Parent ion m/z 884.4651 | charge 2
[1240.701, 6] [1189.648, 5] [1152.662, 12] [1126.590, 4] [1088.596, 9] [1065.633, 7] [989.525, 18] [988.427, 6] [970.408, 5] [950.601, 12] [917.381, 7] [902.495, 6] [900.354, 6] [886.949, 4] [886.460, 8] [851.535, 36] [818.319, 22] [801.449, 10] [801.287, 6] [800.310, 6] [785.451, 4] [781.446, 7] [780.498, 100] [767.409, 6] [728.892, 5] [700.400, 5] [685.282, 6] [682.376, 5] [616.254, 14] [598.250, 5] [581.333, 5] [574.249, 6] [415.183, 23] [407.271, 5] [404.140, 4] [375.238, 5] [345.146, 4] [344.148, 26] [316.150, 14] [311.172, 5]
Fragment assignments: a3+ (316.150); b3+ (344.148); b4+ (415.183); y7+ (780.498); b10-H2O+ (970.408); b10+ (988.427)
Best match: (fo)-SEVANGSEVSPPLVNLK
Confidence in the match: 0.20
Lower-ranked matches: S(fo)EVANGSEVSPPLVNLK, 0.10; (fo)-SEVANSGEVSPPLVNLK, 0.05

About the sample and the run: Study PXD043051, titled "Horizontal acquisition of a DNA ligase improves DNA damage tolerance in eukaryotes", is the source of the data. Species: Adineta vaga. Conditions of this sample: material: whole animal soluble protein extract. Protein cleavage by trypsin. Spectrometer: timsTOF Pro.